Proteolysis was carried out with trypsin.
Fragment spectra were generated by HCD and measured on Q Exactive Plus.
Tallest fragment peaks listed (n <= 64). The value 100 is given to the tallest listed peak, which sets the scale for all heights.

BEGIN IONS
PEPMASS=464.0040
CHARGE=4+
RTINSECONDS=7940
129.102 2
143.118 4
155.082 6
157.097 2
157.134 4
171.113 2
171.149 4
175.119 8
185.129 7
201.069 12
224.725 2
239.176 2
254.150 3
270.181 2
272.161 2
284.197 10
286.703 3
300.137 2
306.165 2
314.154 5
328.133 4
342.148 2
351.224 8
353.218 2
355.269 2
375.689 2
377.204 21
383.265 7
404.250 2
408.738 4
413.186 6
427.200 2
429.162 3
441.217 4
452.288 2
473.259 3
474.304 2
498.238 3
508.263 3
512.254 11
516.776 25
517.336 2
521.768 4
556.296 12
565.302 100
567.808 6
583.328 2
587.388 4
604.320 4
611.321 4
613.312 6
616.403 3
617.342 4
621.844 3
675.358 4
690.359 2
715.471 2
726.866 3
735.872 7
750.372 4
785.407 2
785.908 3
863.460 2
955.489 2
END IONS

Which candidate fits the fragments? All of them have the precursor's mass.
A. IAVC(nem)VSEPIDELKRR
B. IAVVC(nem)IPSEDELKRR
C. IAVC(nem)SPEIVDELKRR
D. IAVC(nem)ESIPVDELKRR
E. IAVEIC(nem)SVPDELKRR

B, sequence IAVVC(nem)IPSEDELKRR. b and y ions matched to peaks: 10 for A, 15 for B, 8 for C, 8 for D and 7 for E.

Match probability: 0.99
Fragment annotation: 143.118 is int. AV-CO, 157.134 is a(2), 171.113 is int. AV, 175.119 is y(1), 185.129 is b(2), 270.181 is int. AVV, 284.197 is b(3), 286.703 is y(4)++, 300.137 is int. VC(nem)-CO, 314.154 is int. C(nem)I-CO, 328.133 is int. VC(nem), 342.148 is int. C(nem)I, 351.224 is y(5)++, 355.269 is a(4), 377.204 is y(9)+++, 383.265 is b(4), 408.738 is y(6)++, 427.200 is int. VVC(nem), 429.162 is int. PSED, 441.217 is int. VC(nem)I, 473.259 is y(7)++, 498.238 is int. AVVC(nem), 508.263 is y(8)-NH3++, 516.776 is y(8)++, 556.296 is y(9)-H2O++, 565.302 is y(9)++, 583.328 is a(5), 611.321 is b(5), 621.844 is y(10)++, 726.866 is y(11)-H2O++, 735.872 is y(11)++, 785.407 is y(12)++, 785.908 is y(12)++ isotope
Further peaks fit a co-eluting peptide: GPVTAVLHPC(nem)LR [z=3] - 155.082 is b(2), 254.150 is b(3), 613.312 is y(4), 750.372 is y(5), 863.460 is y(6)